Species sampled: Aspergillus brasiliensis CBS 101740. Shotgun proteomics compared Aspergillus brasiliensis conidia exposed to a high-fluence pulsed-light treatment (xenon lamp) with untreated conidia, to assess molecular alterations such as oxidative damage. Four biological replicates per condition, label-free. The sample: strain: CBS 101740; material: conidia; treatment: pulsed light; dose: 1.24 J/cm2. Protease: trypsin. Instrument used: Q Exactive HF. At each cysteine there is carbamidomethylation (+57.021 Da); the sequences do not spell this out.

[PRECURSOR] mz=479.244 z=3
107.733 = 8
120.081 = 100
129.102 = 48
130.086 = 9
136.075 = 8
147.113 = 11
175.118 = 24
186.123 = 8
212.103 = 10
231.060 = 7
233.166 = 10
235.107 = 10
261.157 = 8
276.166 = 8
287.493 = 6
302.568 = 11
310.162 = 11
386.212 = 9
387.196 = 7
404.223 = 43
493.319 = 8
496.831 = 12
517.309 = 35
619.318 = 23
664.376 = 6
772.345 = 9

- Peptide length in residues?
  A total of 12 residues.

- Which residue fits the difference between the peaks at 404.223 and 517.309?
  They sit 113.086 apart, and that matches leucine or isoleucine (L/I) (residue mass 113.084).

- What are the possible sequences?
  GKQDLDDFLQTR
Est. probability: 99%

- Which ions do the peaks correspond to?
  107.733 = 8 [n/a]
120.081 = 100 [imm F]
129.102 = 48 [n/a]
130.086 = 9 [n/a]
136.075 = 8 [n/a]
147.113 = 11 [n/a]
175.118 = 24 [y1+]
186.123 = 8 [b2+]
212.103 = 10 [n/a]
231.060 = 7 [internal DD]
233.166 = 10 [internal FL-CO]
235.107 = 10 [n/a]
261.157 = 8 [internal FL]
276.166 = 8 [y2+]
287.493 = 6 [n/a]
302.568 = 11 [n/a]
310.162 = 11 [n/a]
386.212 = 9 [y3-H2O+]
387.196 = 7 [y3-NH3+]
404.223 = 43 [y3+]
493.319 = 8 [n/a]
496.831 = 12 [n/a]
517.309 = 35 [y4+]
619.318 = 23 [n/a]
664.376 = 6 [y5+]
772.345 = 9 [b7+]

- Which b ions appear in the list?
  b2 and b7.

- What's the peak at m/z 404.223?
  Ion y3+ is the peak at m/z 404.223: the last 3 residues (QTR), charge 1+.

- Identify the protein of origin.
  Amidase domain-containing protein (ASPBRDRAFT_138510, A0A1L9U3M9), residues 319 to 330.

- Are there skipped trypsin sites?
  The chain stayed uncut after K2, which makes 1.